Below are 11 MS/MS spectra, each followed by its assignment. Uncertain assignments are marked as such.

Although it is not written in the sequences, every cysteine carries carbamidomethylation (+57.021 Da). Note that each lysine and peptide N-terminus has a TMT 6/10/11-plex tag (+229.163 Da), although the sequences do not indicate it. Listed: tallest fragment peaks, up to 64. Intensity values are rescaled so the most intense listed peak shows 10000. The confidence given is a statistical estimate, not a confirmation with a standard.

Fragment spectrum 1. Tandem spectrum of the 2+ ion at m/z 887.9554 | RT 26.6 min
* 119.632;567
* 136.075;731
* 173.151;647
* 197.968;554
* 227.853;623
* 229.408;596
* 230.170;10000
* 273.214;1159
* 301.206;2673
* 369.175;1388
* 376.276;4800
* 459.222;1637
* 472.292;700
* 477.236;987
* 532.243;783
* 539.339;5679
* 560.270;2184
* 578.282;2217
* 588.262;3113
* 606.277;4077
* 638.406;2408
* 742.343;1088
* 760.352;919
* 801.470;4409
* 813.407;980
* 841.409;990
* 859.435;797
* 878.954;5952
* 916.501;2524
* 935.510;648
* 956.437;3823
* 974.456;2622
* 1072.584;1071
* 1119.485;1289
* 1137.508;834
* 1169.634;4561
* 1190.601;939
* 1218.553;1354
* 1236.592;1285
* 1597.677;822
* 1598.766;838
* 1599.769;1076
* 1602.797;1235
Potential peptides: unknown
Measured neutral mass: 1773.896 Da

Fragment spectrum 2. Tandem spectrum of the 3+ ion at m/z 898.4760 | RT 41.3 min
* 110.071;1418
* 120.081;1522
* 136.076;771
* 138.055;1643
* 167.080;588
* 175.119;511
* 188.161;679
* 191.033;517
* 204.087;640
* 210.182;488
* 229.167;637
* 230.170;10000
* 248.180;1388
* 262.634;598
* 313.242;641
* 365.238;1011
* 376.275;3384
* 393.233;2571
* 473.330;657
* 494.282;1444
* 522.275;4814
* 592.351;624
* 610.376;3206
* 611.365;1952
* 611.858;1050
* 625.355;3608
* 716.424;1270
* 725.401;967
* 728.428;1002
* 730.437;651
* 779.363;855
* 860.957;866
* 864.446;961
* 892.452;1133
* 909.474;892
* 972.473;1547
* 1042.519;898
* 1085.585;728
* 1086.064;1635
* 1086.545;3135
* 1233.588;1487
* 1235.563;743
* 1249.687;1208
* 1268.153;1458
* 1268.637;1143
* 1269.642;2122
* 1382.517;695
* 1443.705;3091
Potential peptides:
- YEPCIKPLFNSCDSFK picked at isotope +1 (0.99)
Elemental formula: C114[13C]12H193N24[15N]3O33S2
Share of listed intensity explained: 63%
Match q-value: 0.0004
Measured neutral mass: 2692.406 Da (M+1 peak)
Residues whose order the peaks leave open: P3-C4, P7-L8, F9-N10, S11-C12, S14-F15
Annotation:
- y1, 376.28
- y3, 610.38
- y4, 725.40
- y6, 972.47
- y8, 1233.59
- y10, 1443.71
- y14^2+, 1086.06
- b1, 393.23
- b2, 522.28
- b4, 779.36
- b5, 892.45
- b6, 1249.69
- b6^2+, 625.36
- b8^2+, 730.44
- a1, 365.24
- a2, 494.28
- a5, 864.45
- int. PCIK, 728.43
- imm(F), 120.08
- imm(Y), 136.08
- cleaved tag, 230.17

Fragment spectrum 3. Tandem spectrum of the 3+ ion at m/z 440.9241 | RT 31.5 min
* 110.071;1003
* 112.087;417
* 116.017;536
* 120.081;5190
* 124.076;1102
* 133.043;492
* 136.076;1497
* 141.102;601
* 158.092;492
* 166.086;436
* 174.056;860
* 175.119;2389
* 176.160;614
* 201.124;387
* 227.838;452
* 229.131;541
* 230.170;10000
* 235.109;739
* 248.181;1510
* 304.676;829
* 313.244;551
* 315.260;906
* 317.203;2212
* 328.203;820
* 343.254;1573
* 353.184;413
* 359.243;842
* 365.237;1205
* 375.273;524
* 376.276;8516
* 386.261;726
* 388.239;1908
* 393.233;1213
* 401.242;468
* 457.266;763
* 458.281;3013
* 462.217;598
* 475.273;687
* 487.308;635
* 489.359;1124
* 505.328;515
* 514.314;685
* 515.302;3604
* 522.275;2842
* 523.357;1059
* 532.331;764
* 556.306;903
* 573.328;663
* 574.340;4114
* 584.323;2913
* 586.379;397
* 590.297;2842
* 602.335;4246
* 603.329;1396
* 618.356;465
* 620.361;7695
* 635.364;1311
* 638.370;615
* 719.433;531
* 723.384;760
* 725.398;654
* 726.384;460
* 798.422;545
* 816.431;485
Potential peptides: unidentified
Measured neutral mass: 1319.750 Da

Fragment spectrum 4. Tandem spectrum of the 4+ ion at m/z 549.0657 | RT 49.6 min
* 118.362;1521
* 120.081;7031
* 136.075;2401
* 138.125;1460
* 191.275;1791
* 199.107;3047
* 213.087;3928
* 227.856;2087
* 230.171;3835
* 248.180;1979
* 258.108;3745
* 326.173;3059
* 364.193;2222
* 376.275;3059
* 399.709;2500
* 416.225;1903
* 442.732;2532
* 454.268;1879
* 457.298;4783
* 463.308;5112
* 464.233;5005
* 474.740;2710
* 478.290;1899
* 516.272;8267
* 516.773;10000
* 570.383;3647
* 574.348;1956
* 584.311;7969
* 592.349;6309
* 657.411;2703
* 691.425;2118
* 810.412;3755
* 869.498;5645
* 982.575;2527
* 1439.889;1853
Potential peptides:
- VQLSPDLLATLPEPASPGR picked at isotope +3 (0.90)
Elemental formula: C95[13C]4H165N24[15N]O30
Share of listed intensity explained: 32%
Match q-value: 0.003
Measured neutral mass: 2192.234 Da (M+3 peak)
Residues whose order the peaks leave open: V1-Q2, P5-D6, L8-L11, P12-E13, P14-A15, S16-R19
Annotation:
- y4, 416.23
- y6, 584.31
- y8, 810.41
- b2, 457.30
- b3, 570.38
- b4, 657.41
- b6, 869.50
- b7, 982.58
- int. PDL, 326.17
- cleaved tag, 230.17

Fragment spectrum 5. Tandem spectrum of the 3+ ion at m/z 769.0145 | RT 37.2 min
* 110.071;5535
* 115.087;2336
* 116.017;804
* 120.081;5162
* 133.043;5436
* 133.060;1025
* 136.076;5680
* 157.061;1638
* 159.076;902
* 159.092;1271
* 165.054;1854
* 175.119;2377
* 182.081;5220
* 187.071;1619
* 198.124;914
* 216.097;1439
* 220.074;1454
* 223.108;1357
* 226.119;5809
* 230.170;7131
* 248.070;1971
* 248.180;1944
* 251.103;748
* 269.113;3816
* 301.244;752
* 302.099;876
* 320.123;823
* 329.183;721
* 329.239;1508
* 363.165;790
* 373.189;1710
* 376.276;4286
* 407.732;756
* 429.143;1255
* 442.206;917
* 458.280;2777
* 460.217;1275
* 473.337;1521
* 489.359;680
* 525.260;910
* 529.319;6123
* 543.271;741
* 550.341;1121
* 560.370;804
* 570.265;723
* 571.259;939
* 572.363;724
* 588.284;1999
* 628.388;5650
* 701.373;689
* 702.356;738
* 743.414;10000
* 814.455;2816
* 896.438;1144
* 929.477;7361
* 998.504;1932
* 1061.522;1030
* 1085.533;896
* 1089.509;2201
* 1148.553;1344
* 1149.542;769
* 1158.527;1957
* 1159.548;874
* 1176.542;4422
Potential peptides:
- VEAVDADCSPQFSQICSY (0.99)
Elemental formula: C95[13C]4H150N23[15N]O35S2
Share of listed intensity explained: 69%
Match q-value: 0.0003
Measured neutral mass: 2304.022 Da
Residues whose order the peaks leave open: P10-I15
Annotation:
- y1, 182.08
- y2, 269.11
- y3, 429.14
- b1, 329.24
- b2, 458.28
- b3, 529.32
- b4, 628.39
- b5, 743.41
- b6, 814.46
- b7, 929.48
- b8, 1089.51
- b9, 1176.54
- y2-H2O, 251.10
- b9-H2O, 1158.53
- a1, 301.24
- a9, 1148.55
- int. DA-CO, 159.08
- int. DA, 187.07
- int. PQ-CO, 198.12
- int. SQ, 216.10
- int. CS-CO, 220.07
- int. PQ, 226.12
- int. CS, 248.07
- int. DAD, 302.10
- int. SQI, 329.18
- int. QFS, 363.17
- int. PQF, 373.19
- int. SPQF, 460.22
- imm(F), 120.08
- imm(C(cam)), 133.04
- imm(Y), 136.08
- cleaved tag, 230.17

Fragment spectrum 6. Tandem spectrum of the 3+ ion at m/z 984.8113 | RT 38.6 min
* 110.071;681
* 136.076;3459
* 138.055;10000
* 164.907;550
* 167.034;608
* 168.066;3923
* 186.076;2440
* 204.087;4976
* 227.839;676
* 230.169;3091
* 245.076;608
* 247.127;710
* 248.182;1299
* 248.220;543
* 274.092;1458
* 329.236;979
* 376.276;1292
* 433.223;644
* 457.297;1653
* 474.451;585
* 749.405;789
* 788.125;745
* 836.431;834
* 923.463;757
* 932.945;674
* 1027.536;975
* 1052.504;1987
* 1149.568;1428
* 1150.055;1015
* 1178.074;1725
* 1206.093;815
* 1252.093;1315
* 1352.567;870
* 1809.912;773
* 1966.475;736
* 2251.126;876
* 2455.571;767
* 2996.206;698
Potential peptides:
- VQYESSEPADFKVDEDGM(+15.99)VYAV (0.90)
Elemental formula: C125[13C]8H200N26[15N]2O45S
Share of listed intensity explained: 31%
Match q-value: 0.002
Measured neutral mass: 2951.412 Da
Residues whose order the peaks leave open: Y3-E4, A9-D14, E15-G17, M18-V22
Annotation:
- b1, 329.24
- b2, 457.30
- b4, 749.41
- b5, 836.43
- b6, 923.46
- b7, 1052.50
- b8, 1149.57
- b14^2+, 1027.54
- b17^2+, 1178.07
- imm(Y), 136.08
- cleaved tag, 230.17

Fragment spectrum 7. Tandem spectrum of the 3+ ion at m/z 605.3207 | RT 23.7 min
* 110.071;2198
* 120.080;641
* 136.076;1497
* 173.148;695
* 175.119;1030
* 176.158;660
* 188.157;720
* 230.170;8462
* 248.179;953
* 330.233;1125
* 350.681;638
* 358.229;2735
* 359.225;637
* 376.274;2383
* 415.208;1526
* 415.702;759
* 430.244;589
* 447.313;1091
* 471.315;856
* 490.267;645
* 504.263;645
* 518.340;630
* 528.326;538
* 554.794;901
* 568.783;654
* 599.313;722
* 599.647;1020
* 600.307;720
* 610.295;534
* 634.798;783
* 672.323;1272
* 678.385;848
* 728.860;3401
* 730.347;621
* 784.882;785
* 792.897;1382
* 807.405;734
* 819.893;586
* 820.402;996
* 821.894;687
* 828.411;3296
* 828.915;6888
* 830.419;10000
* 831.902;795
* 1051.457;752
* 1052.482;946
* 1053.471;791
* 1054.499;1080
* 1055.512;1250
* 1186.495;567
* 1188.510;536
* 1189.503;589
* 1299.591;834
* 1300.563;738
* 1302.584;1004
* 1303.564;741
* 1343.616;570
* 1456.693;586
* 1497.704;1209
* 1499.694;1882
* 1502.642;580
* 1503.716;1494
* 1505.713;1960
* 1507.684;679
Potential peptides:
- QLGAGSIEECAAK and a sodium ion in place of a proton (+21.982 Da), position not fixed by the fragments (0.90)
Measured neutral mass: 1812.940 Da
Annotation:
- y1, 376.27
- y2, 447.31
- y3, 518.34
- y4, 678.39
- y5^2+, 415.21
- y11^2+, 672.32
- y12^2+, 728.86
- b1, 358.23
- b2, 471.32
- b3, 528.33
- y7-NH3, 1054.50
- y10-H2O^2+, 634.80
- a1, 330.23
- p-H2O^3+, 599.31
- p-NH3^3+, 599.65
- cleaved tag, 230.17

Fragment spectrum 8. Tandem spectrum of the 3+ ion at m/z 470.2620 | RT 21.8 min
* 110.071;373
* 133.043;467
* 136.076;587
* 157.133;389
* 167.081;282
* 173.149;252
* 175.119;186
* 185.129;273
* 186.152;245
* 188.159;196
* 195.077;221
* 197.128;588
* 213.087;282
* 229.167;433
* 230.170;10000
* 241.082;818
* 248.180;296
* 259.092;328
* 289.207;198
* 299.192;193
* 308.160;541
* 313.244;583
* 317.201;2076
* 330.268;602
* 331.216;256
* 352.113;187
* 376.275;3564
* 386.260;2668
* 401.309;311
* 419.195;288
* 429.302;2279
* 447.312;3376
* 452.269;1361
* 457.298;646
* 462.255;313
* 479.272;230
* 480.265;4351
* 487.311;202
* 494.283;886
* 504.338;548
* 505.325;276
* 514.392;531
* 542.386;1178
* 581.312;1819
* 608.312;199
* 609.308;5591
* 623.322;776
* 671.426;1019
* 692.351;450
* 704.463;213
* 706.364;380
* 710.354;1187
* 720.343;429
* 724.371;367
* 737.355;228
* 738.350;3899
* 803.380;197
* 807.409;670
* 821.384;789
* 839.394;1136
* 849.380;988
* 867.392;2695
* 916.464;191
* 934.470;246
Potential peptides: no confident match
Measured neutral mass: 1407.764 Da

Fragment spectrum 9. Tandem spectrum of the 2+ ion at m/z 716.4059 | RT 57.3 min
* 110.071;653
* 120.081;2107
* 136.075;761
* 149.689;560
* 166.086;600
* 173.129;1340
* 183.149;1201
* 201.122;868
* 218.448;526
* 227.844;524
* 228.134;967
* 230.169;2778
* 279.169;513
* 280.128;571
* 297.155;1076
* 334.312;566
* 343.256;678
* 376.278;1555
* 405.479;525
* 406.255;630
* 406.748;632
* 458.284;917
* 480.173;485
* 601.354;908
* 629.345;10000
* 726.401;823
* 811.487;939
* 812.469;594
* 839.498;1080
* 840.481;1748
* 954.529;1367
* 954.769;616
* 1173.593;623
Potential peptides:
- LDGNPINLSLF (0.99)
Elemental formula: C63[13C]4H107N14[15N]O19
Share of listed intensity explained: 62%
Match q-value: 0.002
Measured neutral mass: 1430.797 Da
Residues whose order the peaks leave open: G3-N4, N7-S9
Annotation:
- y1, 166.09
- y2, 279.17
- b1, 343.26
- b2, 458.28
- b4, 629.35
- b5, 726.40
- b6, 839.50
- a4, 601.35
- a6, 811.49
- int. LS-CO, 173.13
- int. LS, 201.12
- int. IN, 228.13
- imm(F), 120.08
- cleaved tag, 230.17

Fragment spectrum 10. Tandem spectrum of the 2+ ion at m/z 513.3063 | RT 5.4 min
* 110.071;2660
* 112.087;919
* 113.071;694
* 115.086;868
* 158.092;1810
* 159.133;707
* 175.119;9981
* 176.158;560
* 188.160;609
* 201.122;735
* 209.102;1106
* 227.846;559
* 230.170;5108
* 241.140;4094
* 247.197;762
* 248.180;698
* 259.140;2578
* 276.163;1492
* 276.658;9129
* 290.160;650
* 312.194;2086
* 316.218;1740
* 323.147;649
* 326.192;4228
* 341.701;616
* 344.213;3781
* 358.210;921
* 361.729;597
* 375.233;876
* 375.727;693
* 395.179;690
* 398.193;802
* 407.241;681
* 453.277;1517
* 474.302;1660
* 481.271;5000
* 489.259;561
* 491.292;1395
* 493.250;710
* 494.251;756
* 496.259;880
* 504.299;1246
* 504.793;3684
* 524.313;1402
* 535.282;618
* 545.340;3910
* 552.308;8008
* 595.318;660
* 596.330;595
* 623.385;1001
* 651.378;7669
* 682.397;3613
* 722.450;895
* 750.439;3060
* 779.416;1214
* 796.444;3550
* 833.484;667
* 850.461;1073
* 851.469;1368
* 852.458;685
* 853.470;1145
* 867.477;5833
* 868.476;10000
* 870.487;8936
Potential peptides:
- NHAVVTR (0.99)
Elemental formula: C41[13C]4H77N14[15N]O12
Share of listed intensity explained: 57%
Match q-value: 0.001
Measured neutral mass: 1024.598 Da
Residues whose order the peaks leave open: none
Annotation:
- y1, 175.12
- y2, 276.16
- y3, 375.23
- y4, 474.30
- y5, 545.34
- y6, 682.40
- y6^2+, 341.70
- b1, 344.21
- b2, 481.27
- b3, 552.31
- b4, 651.38
- b4^2+, 326.19
- b5, 750.44
- b5^2+, 375.73
- y1-NH3, 158.09
- y2-NH3, 259.14
- y3-NH3, 358.21
- b3-NH3, 535.28
- b6-H2O, 833.48
- a1, 316.22
- a2, 453.28
- a3, 524.31
- a4, 623.39
- a5, 722.45
- p-H2O^2+, 504.30
- p-NH3^2+, 504.79
- int. VT, 201.12
- int. HA, 209.10
- int. HAVV, 407.24
- imm(H), 110.07
- imm(R-NH3), 112.09
- cleaved tag, 230.17

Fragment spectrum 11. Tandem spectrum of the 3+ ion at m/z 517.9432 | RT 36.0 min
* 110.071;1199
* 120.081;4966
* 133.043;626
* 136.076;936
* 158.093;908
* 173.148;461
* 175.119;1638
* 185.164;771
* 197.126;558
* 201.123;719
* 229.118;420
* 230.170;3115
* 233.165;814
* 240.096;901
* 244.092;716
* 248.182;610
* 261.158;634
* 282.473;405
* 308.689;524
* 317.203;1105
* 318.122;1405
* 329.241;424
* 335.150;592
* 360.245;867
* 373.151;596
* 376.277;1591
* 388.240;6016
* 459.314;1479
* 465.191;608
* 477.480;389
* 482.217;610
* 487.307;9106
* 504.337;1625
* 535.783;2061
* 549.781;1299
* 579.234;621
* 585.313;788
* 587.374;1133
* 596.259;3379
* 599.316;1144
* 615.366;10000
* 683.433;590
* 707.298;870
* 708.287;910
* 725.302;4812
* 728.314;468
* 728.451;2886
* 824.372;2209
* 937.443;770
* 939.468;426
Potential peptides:
- SAVQLVENFCR (0.99)
Elemental formula: C64[13C]4H111N18[15N]O20S
Share of listed intensity explained: 75%
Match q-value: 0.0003
Measured neutral mass: 1550.808 Da
Residues whose order the peaks leave open: none
Annotation:
- y1, 175.12
- y2, 335.15
- y3, 482.22
- y4, 596.26
- y5, 725.30
- y6, 824.37
- y7, 937.44
- b1, 317.20
- b2, 388.24
- b3, 487.31
- b4, 615.37
- b5, 728.45
- y1-NH3, 158.09
- y2-NH3, 318.12
- y3-NH3, 465.19
- y4-NH3, 579.23
- y5-H2O, 707.30
- a2, 360.25
- a3, 459.31
- a4, 587.37
- int. VE-CO, 201.12
- int. VE, 229.12
- int. EN, 244.09
- imm(F), 120.08
- imm(C(cam)), 133.04
- cleaved tag, 230.17

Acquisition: Material from Homo sapiens was analysed. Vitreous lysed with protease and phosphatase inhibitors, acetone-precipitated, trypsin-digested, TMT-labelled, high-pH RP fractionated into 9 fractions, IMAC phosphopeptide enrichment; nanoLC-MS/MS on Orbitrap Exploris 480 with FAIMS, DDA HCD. Proteins were subjected to digestion with trypsin. Acquired on Orbitrap Exploris 480 with HCD.